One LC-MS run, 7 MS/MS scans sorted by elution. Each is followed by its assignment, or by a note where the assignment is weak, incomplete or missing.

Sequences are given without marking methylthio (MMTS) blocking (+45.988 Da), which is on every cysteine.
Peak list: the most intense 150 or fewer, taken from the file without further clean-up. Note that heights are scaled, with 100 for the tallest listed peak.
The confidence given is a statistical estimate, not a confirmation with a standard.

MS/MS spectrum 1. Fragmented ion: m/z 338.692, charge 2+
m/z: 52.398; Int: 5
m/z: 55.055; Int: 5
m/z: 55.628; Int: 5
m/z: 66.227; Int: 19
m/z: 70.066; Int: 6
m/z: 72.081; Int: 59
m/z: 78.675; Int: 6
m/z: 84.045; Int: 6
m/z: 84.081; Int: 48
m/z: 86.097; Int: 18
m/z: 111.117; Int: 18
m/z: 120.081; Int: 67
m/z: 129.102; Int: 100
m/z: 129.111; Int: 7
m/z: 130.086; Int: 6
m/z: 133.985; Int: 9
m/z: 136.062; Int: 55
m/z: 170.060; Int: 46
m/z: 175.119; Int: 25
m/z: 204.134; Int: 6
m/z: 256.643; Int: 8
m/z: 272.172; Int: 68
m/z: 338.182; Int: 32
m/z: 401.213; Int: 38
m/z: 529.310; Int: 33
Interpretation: not identified

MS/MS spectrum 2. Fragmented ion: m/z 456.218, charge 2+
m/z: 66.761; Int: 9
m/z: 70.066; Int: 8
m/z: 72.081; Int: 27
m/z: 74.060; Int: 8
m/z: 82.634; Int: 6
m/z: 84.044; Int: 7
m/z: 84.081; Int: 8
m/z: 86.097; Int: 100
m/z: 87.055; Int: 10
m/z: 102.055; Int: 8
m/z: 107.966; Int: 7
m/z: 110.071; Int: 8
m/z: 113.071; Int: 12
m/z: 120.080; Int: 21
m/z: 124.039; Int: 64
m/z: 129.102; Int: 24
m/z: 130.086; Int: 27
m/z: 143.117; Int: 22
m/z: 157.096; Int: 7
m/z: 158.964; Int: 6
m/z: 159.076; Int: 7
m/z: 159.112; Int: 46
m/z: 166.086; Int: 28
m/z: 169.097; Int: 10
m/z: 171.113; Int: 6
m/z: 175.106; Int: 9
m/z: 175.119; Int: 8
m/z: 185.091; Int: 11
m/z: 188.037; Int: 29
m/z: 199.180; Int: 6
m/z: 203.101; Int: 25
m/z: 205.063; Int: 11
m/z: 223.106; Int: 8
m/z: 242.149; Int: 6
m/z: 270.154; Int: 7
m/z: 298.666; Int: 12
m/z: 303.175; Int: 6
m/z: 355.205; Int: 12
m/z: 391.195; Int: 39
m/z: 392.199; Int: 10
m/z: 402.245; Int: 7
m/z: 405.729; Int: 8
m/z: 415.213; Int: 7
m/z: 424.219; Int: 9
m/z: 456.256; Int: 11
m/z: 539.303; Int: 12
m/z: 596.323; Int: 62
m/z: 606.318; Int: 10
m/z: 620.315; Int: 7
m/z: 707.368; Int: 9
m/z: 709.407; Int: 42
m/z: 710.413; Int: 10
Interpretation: no peptide assigned

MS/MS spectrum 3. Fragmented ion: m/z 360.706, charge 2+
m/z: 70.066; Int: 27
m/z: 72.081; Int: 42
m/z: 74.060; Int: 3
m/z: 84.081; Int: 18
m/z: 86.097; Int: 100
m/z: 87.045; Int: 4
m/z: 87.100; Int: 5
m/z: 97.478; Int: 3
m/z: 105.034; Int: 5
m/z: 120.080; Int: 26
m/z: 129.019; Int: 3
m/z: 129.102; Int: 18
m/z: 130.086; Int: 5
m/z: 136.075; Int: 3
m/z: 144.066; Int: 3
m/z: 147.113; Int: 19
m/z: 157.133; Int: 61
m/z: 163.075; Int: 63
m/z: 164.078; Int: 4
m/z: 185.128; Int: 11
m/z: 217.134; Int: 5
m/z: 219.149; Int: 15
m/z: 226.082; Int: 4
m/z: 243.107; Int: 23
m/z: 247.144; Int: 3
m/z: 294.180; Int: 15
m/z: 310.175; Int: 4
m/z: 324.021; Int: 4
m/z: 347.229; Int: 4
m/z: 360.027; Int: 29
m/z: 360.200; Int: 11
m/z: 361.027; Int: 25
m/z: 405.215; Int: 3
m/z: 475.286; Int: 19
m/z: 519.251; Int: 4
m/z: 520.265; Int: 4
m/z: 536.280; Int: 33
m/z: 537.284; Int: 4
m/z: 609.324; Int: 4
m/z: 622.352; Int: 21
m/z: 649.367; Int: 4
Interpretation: unknown

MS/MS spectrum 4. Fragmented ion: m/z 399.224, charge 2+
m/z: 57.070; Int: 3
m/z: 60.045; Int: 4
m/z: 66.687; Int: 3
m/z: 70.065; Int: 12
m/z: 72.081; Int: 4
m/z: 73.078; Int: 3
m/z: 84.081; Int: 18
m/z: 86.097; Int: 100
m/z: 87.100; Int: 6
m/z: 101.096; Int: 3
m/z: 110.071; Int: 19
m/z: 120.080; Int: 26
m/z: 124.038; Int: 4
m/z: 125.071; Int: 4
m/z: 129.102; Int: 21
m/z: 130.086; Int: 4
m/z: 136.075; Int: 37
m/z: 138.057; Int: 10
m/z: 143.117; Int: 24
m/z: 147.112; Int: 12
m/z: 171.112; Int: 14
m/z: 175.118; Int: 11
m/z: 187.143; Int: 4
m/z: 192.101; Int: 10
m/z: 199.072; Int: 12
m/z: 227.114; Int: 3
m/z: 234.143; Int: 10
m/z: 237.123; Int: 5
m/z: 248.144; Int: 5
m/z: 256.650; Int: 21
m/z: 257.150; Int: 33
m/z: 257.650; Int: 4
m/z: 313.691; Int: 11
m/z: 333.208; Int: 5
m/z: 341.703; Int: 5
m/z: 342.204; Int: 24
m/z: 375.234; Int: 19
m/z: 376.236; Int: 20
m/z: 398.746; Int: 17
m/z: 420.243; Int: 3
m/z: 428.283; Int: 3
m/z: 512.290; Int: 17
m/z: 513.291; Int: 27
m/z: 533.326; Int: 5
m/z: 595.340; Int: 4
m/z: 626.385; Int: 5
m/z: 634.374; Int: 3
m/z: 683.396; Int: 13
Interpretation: YTISVSK
Certainty: 95%
Protein: Tricalbin-1 (TCB1, Q12466)
Location: 1119-1125
Organism: Saccharomyces cerevisiae
What each peak is: 60.05 = imm. S; 72.08 = imm. V; 84.08 = imm. K-NH3; 86.10 = imm. L/I; 87.10 = imm. L/I iso1; 129.10 = y_1-H2O; 130.09 = y_1-NH3; 136.08 = imm. Y; 147.11 = y_1; 234.14 = y_2; 237.12 = a_2; 333.21 = y_3; 420.24 = y_4; 533.33 = y_5; 634.37 = y_6

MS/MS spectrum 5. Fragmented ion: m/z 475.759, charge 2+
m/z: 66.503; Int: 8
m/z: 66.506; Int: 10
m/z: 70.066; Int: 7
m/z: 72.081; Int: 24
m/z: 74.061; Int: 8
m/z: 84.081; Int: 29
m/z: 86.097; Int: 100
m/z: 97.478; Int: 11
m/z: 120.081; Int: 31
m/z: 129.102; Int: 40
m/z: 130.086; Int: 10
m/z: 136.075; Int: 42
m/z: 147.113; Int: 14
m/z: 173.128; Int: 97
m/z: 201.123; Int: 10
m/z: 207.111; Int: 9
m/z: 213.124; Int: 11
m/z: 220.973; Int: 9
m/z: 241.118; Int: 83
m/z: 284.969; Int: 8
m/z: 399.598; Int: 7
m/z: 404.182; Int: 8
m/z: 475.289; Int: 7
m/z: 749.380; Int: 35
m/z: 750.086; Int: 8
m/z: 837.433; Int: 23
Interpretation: unassigned

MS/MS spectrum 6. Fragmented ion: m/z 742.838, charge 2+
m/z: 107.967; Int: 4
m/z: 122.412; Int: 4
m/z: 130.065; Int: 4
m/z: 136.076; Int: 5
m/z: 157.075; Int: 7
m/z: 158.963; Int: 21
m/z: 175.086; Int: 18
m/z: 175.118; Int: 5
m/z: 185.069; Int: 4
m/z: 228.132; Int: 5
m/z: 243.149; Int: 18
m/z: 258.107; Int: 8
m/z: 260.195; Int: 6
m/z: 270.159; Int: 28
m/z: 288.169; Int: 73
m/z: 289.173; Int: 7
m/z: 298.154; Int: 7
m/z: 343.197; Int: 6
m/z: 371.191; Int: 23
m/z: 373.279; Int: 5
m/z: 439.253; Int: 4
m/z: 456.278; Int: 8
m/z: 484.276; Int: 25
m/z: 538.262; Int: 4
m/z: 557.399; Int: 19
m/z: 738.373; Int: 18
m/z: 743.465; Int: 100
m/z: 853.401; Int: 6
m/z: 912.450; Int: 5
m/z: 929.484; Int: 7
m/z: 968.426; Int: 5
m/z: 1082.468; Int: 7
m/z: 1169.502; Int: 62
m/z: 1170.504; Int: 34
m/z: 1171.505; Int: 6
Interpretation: not identified

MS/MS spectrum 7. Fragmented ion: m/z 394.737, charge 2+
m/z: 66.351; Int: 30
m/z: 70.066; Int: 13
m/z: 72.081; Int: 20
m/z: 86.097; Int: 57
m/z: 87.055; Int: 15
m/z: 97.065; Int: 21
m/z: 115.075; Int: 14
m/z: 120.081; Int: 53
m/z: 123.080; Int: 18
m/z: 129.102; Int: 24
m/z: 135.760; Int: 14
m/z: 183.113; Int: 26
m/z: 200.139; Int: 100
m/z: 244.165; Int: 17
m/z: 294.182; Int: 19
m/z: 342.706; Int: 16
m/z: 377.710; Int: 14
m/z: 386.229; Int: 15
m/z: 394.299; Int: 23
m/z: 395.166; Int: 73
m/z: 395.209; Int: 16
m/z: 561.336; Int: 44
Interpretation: not identified

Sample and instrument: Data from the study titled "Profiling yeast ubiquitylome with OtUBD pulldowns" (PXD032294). Sampled organism(s): Saccharomyces cerevisiae. Sample details: material: whole cell lysate, affinity pulldown eluate; medium: YPD; time: mid-exponential phase. Protease: trypsin. Data acquired on Q Exactive.